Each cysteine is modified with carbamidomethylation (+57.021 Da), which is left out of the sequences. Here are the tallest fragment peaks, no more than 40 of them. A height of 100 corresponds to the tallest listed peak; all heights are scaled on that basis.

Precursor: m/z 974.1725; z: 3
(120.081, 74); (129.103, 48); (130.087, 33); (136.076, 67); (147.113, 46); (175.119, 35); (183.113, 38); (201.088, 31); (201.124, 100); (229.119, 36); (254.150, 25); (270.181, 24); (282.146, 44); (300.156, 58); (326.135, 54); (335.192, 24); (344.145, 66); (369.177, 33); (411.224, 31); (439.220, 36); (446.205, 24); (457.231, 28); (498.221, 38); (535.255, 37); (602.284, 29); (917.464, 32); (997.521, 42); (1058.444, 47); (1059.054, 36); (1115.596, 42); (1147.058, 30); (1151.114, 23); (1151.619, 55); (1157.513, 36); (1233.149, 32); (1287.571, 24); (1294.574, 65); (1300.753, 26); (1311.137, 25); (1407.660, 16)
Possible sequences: {"EVDLYALGLILAELLHVCDTAFETSK": "firm, 99%"}
Elemental formula: C132H210N30O42S; Precursor error: +0.6 ppm; Matched intensity: 64%; Source protein: Interferon-induced, double-stranded RNA-activated protein kinase (EIF2AK2, P19525); Location: 468-493; Observed mass: 2919.496 Da; Stretches of unproven order: E1-V2, G8-I10, L11-L14, C18-E23, T24-S25
Fragment ions: imm F = 120.081 | y1-H2O = 129.103 | y1-NH3 = 130.087 | imm Y = 136.076 | y1 = 147.113 | internal AE = 201.088 | a2 = 201.124 | b2 = 229.119 | b3-H2O = 326.135 | y3 = 335.192 | b3 = 344.145 | b4-H2O = 439.220 | b4 = 457.231 | b5-H2O = 602.284 | y16++ = 917.464 | y9 = 1058.444 | y19++ = 1059.054 | y20++ = 1115.596 | y21++ = 1151.114 | y21++ M+1 = 1151.619 | y10 = 1157.513 | y11 = 1294.574 | y12 = 1407.660

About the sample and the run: The material is from Homo sapiens. Protease for the digest: trypsin. Tandem mass spectra were obtained by HCD.